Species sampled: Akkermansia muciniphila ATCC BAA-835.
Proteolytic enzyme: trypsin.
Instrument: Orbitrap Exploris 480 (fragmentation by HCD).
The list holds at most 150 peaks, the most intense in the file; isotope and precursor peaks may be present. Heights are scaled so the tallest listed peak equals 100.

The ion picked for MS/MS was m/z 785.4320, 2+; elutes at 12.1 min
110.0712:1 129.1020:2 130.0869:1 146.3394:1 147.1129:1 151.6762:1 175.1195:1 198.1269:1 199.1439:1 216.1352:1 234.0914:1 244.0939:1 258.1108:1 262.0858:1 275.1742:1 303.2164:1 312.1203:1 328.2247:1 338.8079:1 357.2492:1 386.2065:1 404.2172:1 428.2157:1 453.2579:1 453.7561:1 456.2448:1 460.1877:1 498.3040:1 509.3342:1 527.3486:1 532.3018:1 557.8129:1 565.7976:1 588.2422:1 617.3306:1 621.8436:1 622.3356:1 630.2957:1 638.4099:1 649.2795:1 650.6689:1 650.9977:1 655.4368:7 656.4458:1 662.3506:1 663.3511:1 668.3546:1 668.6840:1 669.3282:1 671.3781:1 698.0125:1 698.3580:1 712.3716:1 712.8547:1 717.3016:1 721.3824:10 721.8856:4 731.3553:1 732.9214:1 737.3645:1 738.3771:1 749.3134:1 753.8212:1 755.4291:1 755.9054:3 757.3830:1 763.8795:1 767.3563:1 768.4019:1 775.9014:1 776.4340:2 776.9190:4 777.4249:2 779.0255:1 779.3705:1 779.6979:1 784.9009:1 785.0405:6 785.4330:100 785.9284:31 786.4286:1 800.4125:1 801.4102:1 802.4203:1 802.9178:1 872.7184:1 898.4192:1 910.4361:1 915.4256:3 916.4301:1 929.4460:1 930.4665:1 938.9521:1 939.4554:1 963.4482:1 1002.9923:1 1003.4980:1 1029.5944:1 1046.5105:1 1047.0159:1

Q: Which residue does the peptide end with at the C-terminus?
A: K (lysine).

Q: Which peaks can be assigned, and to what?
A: 147.11 y1, 303.22 y2, 655.44 y5, 557.81 y9(2+), 621.84 y10(2+), 199.14 b2, 456.24 b4, 630.30 b5, 800.41 b7, 915.43 b8, 712.37 b12(2+), 129.10 y1-H2O, 130.09 y1-NH3, 638.41 y5-NH3, 776.43 precursor-H2O(2+), 776.92 precursor-NH3(2+), 785.43 precursor(2+), 460.19 internal C(+71.04)GLD, 509.33 internal PVRR, 656.45 y5 13C, 777.42 precursor-NH3(2+) 13C, 785.93 precursor(2+) 13C, 786.43 precursor(2+) 13C2, 801.41 b7 13C, 802.42 b7 13C2, 916.43 b8 13C

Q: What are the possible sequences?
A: VVEQC(+71.04)GLDPVRRK (0.90)

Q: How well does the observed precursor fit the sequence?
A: Calculation gives m/z 785.4301, hence an error of +2.4 ppm.